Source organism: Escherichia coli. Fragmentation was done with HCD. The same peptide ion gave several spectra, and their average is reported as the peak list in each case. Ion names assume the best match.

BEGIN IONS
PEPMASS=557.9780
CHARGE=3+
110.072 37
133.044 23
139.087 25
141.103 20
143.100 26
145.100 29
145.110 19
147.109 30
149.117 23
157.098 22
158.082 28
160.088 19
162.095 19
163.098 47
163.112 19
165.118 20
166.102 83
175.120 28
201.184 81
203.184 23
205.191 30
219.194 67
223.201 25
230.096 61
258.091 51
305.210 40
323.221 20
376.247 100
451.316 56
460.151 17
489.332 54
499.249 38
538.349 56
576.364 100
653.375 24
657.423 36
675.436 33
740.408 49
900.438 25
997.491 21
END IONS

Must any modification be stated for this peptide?
Yes. Modification(s): an iTRAQ 8-plex tag on the N-terminus, carbamidomethylation on C6 and an iTRAQ 8-plex tag on K10.

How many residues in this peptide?
Its length is 10 residues.

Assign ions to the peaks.
- 451.316: y1 +K(itraq8)
- 538.349: y2 +S
- 653.375: y3 +D
- 740.408: y4 +S
- 900.438: y5 +C(cam)
- 997.491: y6 +P
- 499.249: y6(2+)
- 376.247: b1 +(itraq8)-A
- 489.332: b2 +L
- 576.364: b3 +S
- 675.436: b4 +V
- 657.423: b4-H2O
- 460.151: PC(cam)SD internal
- 133.044: immonium C(cam)
- 305.210: tag ion

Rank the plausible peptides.
(itraq8)-ALSVPC(cam)SDSK(itraq8)
Assignment confidence: confident, 99%